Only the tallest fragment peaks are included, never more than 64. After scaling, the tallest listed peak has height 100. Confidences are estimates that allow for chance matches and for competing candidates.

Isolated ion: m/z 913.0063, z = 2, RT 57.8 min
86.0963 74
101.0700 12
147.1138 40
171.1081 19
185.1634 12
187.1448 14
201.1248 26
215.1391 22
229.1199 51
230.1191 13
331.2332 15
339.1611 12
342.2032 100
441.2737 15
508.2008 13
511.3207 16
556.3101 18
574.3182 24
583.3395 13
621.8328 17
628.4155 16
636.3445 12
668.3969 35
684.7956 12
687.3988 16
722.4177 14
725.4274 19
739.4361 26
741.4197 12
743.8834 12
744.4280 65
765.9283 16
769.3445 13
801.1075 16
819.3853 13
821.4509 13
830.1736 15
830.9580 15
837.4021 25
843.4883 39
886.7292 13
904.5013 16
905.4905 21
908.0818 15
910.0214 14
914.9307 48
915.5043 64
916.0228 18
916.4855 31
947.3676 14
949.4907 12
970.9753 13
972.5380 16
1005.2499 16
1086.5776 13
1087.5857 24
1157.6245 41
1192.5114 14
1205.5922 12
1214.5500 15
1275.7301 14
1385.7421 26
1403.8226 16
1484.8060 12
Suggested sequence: DLLVNLANEVGLQDAIK (90%)
Modifications: none
Theoretical neutral mass: 1823.9993 Da
Precursor mass error: -0.7 ppm
Intensity explained: 46%
Cleavages seen: 12 of 16
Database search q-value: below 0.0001
Measured neutral mass: 1823.998 Da
Stretches of unproven order: D1-L2, N5-L6, Q13-D14, A15-I16
Labelled peaks:
86.0963 74 immonium L/I
101.0700 12 immonium Q
147.1138 40 y1
171.1081 19 unassigned
185.1634 12 unassigned
187.1448 14 unassigned
201.1248 26 a2
215.1391 22 unassigned
229.1199 51 b2
230.1191 13 unassigned
331.2332 15 y3
339.1611 12 unassigned
342.2032 100 b3
441.2737 15 b4
508.2008 13 unassigned
511.3207 16 unassigned
556.3101 18 y5-H2O
574.3182 24 y5
583.3395 13 unassigned
621.8328 17 unassigned
628.4155 16 unassigned
636.3445 12 unassigned
668.3969 35 b6
684.7956 12 unassigned
687.3988 16 y6
722.4177 14 b7-NH3
725.4274 19 unassigned
739.4361 26 b7
741.4197 12 unassigned
743.8834 12 unassigned
744.4280 65 y7
765.9283 16 unassigned
769.3445 13 unassigned
801.1075 16 unassigned
819.3853 13 unassigned
821.4509 13 unassigned
830.1736 15 unassigned
830.9580 15 unassigned
837.4021 25 unassigned
843.4883 39 y8
886.7292 13 unassigned
904.5013 16 precursor-NH3++
905.4905 21 unassigned
908.0818 15 unassigned
910.0214 14 unassigned
914.9307 48 unassigned
915.5043 64 unassigned
916.0228 18 unassigned
916.4855 31 unassigned
947.3676 14 unassigned
949.4907 12 unassigned
970.9753 13 unassigned
972.5380 16 y9
1005.2499 16 unassigned
1086.5776 13 y10
1087.5857 24 unassigned
1157.6245 41 y11
1192.5114 14 unassigned
1205.5922 12 unassigned
1214.5500 15 unassigned
1275.7301 14 unassigned
1385.7421 26 unassigned
1403.8226 16 unassigned
1484.8060 12 unassigned

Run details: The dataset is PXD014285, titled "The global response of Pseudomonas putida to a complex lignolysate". The sample was obtained from Pseudomonas putida KT2440. The sample: strain: KT2440; material: cell pellet; time: 10 hours. Protease: trypsin. The peptides were measured on 6550 iFunnel Q-TOF LC/MS.